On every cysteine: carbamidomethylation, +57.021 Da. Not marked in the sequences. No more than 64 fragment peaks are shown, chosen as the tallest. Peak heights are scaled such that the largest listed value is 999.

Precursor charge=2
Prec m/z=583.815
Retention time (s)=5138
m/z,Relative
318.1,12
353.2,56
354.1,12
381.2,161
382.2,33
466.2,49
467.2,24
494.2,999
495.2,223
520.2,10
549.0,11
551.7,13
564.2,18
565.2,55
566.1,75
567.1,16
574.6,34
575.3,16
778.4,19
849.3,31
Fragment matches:
mz,ion
849.3,y7
381.2,y6-H2O^2 or y6-NH3^2
574.6,prec-H2O^2
Peptide: M[Oxidation]GLATIFLER
Assignment confidence: more likely than not
Measured neutral mass: 1165.615 Da

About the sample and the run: The analysed material came from Escherichia coli. Experimental condition: method: C18 nanoLC, Orbitrap Fusion Lumos, positive mode, DDA CID. Enzymatic digestion was performed using trypsin. Tandem mass spectra were obtained by CID. The fragment scans are low resolution (about ±0.5 m/z).